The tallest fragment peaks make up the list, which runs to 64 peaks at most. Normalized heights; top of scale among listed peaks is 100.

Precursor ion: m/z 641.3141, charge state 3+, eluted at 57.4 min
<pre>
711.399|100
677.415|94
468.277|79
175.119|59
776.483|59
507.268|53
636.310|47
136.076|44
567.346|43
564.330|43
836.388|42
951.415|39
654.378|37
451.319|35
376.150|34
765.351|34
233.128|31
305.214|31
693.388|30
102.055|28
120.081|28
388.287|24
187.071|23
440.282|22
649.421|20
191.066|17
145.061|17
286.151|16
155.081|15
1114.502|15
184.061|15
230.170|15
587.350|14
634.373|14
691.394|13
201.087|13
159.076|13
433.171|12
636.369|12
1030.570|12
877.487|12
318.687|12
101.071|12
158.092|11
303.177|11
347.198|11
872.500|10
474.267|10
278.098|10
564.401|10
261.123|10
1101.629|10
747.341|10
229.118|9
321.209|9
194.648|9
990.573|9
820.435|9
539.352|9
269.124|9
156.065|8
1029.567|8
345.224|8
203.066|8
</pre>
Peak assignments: 711.399 -> b4; 468.277 -> b1; 175.119 -> y1; 507.268 -> y4; 636.310 -> y5; 136.076 -> immonium Y; 567.346 -> b2; 836.388 -> y7; 951.415 -> y8; 654.378 -> b3; 376.150 -> internal PYD; 765.351 -> y6; 233.128 -> internal PY-CO; 305.214 -> tag ion; 693.388 -> b4-H2O; 102.055 -> immonium E; 120.081 -> immonium F; 187.071 -> internal DA; 440.282 -> a1; 145.061 -> internal SG; 286.151 -> y2-NH3; 155.081 -> internal GP; 201.087 -> internal AE; 159.076 -> internal DA-CO; 433.171 -> internal GPYD; 636.369 -> b3-H2O; 101.071 -> immonium Q; 158.092 -> y1-NH3; 303.177 -> y2; 261.123 -> internal PY; 747.341 -> y6-H2O; 539.352 -> a2
Assignment: [TMTpro]-YVSGPYDAEEGFQR (0.99)
Modifications: a TMTpro tag on the N-terminus
Precursor mass error: +1.4 ppm
Bonds covered: 11 of 13
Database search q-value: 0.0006

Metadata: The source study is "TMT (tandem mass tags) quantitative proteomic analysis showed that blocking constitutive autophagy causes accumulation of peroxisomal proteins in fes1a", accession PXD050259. Sample from Arabidopsis thaliana. Experimental condition: material: seedlings; medium: MS solid medium. Digestion of the proteins employed trypsin. Instrument = Q Exactive HF; fragmentation = HCD.